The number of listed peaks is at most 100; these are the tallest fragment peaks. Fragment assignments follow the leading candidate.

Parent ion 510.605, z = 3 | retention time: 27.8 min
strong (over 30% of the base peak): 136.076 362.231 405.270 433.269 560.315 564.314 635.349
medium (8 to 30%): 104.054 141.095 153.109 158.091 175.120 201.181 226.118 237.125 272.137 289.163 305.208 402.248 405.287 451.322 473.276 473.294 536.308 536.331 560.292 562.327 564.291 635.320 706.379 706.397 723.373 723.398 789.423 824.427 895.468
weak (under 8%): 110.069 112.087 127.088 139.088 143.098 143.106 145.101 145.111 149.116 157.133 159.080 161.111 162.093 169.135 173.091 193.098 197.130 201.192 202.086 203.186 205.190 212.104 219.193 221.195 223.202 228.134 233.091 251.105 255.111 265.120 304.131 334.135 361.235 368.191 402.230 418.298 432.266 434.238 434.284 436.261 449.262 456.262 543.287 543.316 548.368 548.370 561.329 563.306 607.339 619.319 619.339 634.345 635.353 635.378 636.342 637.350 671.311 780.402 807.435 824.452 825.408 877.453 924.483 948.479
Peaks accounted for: 175.120 = y1, 289.163 = y2, 402.248 = y3, 473.276 = y4, 560.315 = y5, 723.373 = y6, 824.427 = y7, 895.468 = y8, 362.231 = b1, 433.269 = b2, 564.314 = b3, 635.349 = b4, 706.379 = b5, 807.435 = b6, 158.091 = y1-NH3, 272.137 = y2-NH3, 456.262 = y4-NH3, 543.287 = y5-NH3, 877.453 = y8-H2O, 948.479 = y9-H2O, 789.423 = b6-H2O, 405.270 = a2, 536.308 = a3, 173.091 = internal AT, 228.134 = internal LN, 233.091 = internal YS-H2O, 237.125 = internal TY-CO, 251.105 = internal YS, 265.120 = internal TY, 104.054 = imm M, 112.087 = imm R-NH3, 136.076 = imm Y
Peptide matches:
1. [+304.2054]-GAMAATYSALNR: confident
PTMs: an iTRAQ 8-plex tag on the N-terminus; Elemental formula: C58[13C]7H108N19[15N]O20S; Share of listed intensity explained: 63%; Bond coverage: 11 of 11; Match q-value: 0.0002; Protein match: Ribosomal protein S6 kinase (EIF1AX, A0ABI7VY58); Measured neutral mass: 1528.793 Da

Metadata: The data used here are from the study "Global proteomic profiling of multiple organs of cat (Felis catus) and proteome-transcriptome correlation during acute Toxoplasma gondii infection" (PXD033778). The material is from Felis catus. Recorded for this sample: time: 7 days post-infection. Enzyme used for proteolysis: trypsin. Analysis was carried out on TripleTOF 5600.